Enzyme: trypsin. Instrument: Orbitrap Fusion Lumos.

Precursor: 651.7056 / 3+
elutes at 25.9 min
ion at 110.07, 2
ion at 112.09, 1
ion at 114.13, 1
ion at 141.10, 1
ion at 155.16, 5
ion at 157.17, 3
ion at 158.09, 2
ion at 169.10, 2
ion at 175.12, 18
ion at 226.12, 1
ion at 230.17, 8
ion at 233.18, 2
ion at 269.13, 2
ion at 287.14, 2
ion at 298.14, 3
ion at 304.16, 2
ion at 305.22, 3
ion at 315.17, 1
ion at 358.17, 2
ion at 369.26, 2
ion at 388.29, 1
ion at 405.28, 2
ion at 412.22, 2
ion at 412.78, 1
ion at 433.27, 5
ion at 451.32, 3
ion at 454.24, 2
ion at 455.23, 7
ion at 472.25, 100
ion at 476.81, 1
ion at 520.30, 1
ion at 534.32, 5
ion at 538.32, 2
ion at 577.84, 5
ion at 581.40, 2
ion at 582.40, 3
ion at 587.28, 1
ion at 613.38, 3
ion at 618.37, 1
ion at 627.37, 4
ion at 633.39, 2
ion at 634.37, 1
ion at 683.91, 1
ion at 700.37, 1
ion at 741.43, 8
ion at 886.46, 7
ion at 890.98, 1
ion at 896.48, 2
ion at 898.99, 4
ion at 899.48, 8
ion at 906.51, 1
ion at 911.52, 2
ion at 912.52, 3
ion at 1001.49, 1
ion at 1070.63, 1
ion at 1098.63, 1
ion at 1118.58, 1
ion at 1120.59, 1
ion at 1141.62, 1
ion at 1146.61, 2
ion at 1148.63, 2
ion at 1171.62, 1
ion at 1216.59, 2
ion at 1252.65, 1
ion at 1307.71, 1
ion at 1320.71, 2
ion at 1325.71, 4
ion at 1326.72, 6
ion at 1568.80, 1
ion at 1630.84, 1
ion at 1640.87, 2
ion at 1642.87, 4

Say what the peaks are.
112.09 R-NH3 immonium; 141.10 int(PA-CO); 158.09 y1-NH3; 169.10 int(PA); 175.12 y1; 287.14 y2-NH3; 298.14 int(PAE); 304.16 y2; 305.22 intact tag; 358.17 y3-NH3; 369.26 b1^2; 412.78 b2^2; 454.24 y4-H2O; 455.23 y4-NH3; 472.25 y4; 476.81 b3^2; 534.32 b4^2; 577.84 b5^2; 587.28 y5; 618.37 b6-H2O^2; 627.37 b6^2; 683.91 b7^2; 700.37 y6; 741.43 b8^2; 886.46 y8; 1001.49 y9; 1216.59 y11

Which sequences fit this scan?
(+304.21)-K(+304.21)SQDSVLDPAER
How sure: 0.99
Lower-ranked matches: none close

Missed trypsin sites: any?
It contains 1, located after K1.

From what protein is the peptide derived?
Microtubule-actin cross-linking factor 1, isoforms 1/2/3/4 (Macf1, Q9QXZ0), residues 56 to 67.

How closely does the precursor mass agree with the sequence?
The error is +6.4 ppm relative to the theoretical m/z of 651.7014.